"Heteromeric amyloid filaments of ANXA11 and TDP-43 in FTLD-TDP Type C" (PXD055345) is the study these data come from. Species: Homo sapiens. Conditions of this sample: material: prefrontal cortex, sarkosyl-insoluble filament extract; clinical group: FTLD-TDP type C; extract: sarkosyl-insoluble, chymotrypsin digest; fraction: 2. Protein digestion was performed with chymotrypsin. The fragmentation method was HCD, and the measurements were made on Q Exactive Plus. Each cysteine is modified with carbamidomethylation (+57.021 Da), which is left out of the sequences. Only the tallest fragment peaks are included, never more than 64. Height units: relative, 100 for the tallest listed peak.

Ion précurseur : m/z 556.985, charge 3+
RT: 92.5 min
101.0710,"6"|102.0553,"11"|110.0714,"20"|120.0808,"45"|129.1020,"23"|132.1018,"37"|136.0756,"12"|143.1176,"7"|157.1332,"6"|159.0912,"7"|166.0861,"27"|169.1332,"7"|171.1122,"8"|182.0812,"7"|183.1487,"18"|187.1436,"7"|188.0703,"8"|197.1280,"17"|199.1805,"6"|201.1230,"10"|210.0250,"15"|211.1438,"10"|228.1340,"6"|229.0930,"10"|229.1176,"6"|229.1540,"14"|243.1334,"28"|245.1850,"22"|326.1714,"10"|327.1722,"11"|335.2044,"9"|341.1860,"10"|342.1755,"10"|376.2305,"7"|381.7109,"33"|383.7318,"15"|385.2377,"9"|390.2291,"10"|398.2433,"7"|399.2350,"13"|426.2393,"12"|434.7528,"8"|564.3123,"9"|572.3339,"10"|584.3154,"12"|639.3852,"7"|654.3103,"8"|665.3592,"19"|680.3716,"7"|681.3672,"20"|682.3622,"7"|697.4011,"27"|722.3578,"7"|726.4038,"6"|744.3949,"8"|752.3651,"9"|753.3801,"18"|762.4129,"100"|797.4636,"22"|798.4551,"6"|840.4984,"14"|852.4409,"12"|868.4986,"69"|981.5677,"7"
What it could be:
- NNIKNIPIPTLREF (confidence 99%)
PTMs: none; Molecular formula: C76H125N21O21; Monoisotopic mass: 1667.9359 Da; Intensity explained: 33%; Bonds covered: 8 of 13; Protein match: Tropomodulin-2 (TMOD2, Q9NZR1); Position in protein: 205-218; Neutral mass: 1667.933 Da; Residues the ladder does not order: K4-N5, P7-I8, L11-E13
Explained peaks:
imm(E) 102.0553
imm(F) 120.0808
y1 166.0861
b2 229.0930
b3 342.1755
y6 2+ 381.7109
int. LRE 399.2350
y4 564.3123
b5 584.3154
y5 665.3592
b6-NH3 680.3716
b6 697.4011
y6 762.4129